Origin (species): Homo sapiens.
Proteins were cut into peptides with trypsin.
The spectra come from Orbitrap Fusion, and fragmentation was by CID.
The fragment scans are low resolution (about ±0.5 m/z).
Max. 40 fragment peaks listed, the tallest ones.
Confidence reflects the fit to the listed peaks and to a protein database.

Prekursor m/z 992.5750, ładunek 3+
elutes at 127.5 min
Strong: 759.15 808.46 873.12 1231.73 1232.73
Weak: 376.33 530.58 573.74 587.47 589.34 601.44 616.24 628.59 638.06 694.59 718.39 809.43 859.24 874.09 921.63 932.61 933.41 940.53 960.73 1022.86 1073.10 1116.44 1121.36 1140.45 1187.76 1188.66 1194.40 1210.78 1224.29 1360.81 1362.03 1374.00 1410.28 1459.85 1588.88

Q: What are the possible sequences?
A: [+229.1629]-TLTGK[+229.1629]TITLEVEPSDTIENVK[+229.1629], 99%

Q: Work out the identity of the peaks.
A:
* 376.33 = y1
* 587.47 = b7 2+
* 589.34 = y3
* 616.24 = y9 2+
* 638.06 = b8 2+
* 694.59 = b9 2+
* 718.39 = y4
* 759.15 = b10 2+
* 808.46 = b11 2+
* 873.12 = b12 2+
* 921.63 = b13 2+
* 932.61 = y6
* 933.41 = y6 isotope
* 1022.86 = b15 2+
* 1073.10 = b16 2+
* 1187.76 = y17 2+
* 1194.40 = b18 2+
* 1231.73 = y9
* 1232.73 = y9 isotope
* 1360.81 = y10
* 1459.85 = y11
* 1588.88 = y12

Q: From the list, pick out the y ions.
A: y1, y3, y4, y6, y9, y10, y11, y12 and y17.

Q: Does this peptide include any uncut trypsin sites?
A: The chain stayed uncut after K5, which makes 1.